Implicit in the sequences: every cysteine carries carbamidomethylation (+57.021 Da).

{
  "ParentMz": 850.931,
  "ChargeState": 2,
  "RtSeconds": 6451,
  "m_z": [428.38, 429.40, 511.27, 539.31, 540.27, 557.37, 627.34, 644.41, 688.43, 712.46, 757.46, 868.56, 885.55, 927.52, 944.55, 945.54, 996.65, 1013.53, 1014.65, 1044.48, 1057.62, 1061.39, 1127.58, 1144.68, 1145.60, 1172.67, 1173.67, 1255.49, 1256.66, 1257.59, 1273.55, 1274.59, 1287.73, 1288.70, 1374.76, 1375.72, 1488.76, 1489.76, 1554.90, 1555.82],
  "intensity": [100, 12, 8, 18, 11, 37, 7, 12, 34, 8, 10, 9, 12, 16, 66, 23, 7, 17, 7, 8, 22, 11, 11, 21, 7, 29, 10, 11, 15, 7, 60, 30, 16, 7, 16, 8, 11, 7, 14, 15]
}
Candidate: VLNSDDIQQMEPALK
Conf.: secure
Lower-ranked matches: none
Modified residues: none | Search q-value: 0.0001 | Measured neutral mass: 1699.847 Da | Order not shown by the fragments: V1-L2, P12-L14
Labelled peaks: 428.38 is y4 | 429.40 is y4 isotope | 511.27 is b5-H2O | 539.31 is y5-H2O | 557.37 is y5 | 627.34 is b6-NH3 | 644.41 is b6 or y11++ | 688.43 is y6 | 757.46 is b7 | 868.56 is b8-NH3 | 885.55 is b8 | 927.52 is y8-NH3 | 944.55 is y8 | 945.54 is y8 isotope | 996.65 is b9-NH3 | 1013.53 is b9 | 1014.65 is b9 isotope | 1057.62 is y9 | 1127.58 is b10-NH3 | 1144.68 is b10 | 1145.60 is b10 isotope | 1172.67 is y10 | 1173.67 is y10 isotope | 1256.66 is b11-NH3 | 1257.59 is b11-NH3 isotope | 1273.55 is b11 | 1274.59 is b11 isotope | 1287.73 is y11 | 1288.70 is y11 isotope | 1374.76 is y12 | 1375.72 is y12 isotope | 1488.76 is y13 | 1489.76 is y13 isotope | 1554.90 is b14 | 1555.82 is b14 isotope

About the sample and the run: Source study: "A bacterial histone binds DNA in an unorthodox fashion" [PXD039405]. Recorded for this sample: organism: Bdellovibrio bacteriovorus; material: cells; extract: sucrose gradient top fraction (soluble cytosolic proteins); method: LTQ Orbitrap Velos, CID, 120 min stepped gradient. Protein digestion was performed with trypsin. These are CID spectra. Low-resolution MS/MS; allow 0.5 m/z on fragment masses.